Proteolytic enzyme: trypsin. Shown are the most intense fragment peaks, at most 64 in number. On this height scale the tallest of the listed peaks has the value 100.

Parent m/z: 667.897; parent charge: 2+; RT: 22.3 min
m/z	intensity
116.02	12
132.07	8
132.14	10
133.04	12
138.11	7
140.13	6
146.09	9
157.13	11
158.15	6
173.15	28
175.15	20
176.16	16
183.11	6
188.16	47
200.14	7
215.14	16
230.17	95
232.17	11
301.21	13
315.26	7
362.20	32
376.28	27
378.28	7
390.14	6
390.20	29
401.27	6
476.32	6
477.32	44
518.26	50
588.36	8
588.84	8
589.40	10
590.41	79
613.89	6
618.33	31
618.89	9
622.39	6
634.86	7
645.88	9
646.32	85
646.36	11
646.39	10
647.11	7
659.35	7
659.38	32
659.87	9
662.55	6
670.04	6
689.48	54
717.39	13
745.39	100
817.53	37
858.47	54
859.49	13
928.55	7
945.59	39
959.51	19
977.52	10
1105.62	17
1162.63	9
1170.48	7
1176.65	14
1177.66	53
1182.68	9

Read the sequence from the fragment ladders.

The precursor m/z of 667.897 at charge 2+ translates to a neutral mass of 1333.779 Da.

y series, reading in from the C-terminus, initial value water plus a proton (19.018):
y1 376.28: +357.26 = K(+229.16)
y2 477.32: +101.04 = T
y3 590.41: +113.09 = L/I
y4 689.48: +99.07 = V
y5 817.53: +128.05 = Q
y6 945.59: +128.06 = Q
Beyond the last y ion, up to the whole peptide (MH+): 389.20 = C(+57.02) with the terminal +229.16

b fragments, read from the N-terminus, starting with one proton (1.007):
b1 390.20: +389.19 = C(+57.02) with the terminal +229.16
b2 518.26: +128.06 = Q
b3 646.32: +128.06 = Q
b4 745.39: +99.07 = V
b5 858.47: +113.08 = L/I
b6 959.51: +101.04 = T
From: last b ion; to: whole peptide (MH+ - H2O); difference: 357.27 = K(+229.16)

Peptide: [+229.1629]-C[+57.0215]QQVITK[+229.1629] | calculated mass: 1333.779 Da. The steps do not tell L from I, so the letters chosen there are not shown by the ladders.

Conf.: confident
Identified fragments: tag ion at 230.17, a_1 at 362.20, y_1 at 376.28, b_1 at 390.20, y_2 at 477.32, b_2 at 518.26, y_3 at 590.41, a_3 at 618.33, b_3 at 646.32, p-NH3++ at 659.38, y_4 at 689.48, a_4 at 717.39, b_4 at 745.39, y_5 at 817.53, b_5 at 858.47, y_6 at 945.59, b_6 at 959.51